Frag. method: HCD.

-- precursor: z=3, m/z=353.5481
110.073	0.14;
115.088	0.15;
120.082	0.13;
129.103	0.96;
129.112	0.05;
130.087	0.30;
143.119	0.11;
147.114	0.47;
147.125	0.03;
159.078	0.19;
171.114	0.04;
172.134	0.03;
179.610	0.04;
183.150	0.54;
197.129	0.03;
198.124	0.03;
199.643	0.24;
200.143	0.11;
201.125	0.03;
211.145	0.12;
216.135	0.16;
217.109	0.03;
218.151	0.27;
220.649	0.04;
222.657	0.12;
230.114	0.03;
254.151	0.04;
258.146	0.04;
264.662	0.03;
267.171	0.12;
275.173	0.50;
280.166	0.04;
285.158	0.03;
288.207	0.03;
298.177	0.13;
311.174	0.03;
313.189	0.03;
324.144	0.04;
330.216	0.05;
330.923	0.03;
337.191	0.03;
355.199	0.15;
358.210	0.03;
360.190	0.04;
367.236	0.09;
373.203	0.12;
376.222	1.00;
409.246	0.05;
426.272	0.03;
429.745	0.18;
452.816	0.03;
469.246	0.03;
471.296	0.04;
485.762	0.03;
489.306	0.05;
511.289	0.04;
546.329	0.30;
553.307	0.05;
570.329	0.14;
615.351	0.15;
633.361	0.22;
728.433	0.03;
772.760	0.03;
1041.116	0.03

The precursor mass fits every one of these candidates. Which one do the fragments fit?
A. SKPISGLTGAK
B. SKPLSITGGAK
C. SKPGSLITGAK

A; SKPISGLTGAK.

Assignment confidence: 99%
Fragment ions:
| m/z | ion |
|---|---|
| 147.114 | y1 |
| 218.151 | y2 |
| 275.173 | y3 |
| 376.222 | y4 |
| 489.306 | y5 |
| 546.329 | y6 |
| 633.361 | y7 |
| 216.135 | b2 |
| 313.189 | b3 |
| 426.272 | b4 |
| 570.329 | b6 |
| 129.103 | y1-H2O |
| 130.087 | y1-NH3 |
| 200.143 | y2-H2O |
| 201.125 | y2-NH3 |
| 258.146 | y3-NH3 |
| 358.210 | y4-H2O |
| 179.610 | y4-H2O²⁺ |
| 471.296 | y5-H2O |
| 264.662 | y6-H2O²⁺ |
| 615.351 | y7-H2O |
| 728.433 | y8-H2O |
| 198.124 | b2-H2O |
| 409.246 | b4-NH3 |
| 553.307 | b6-NH3 |
| 143.119 | internal GL-CO |
| 159.078 | internal TG |
| 171.114 | internal GL |
| 183.150 | internal PI-CO |
| 211.145 | internal PI |
| 230.114 | internal TGA |
| 280.166 | internal PIS-H2O |
| 298.177 | internal PIS |
| 355.199 | internal PISG |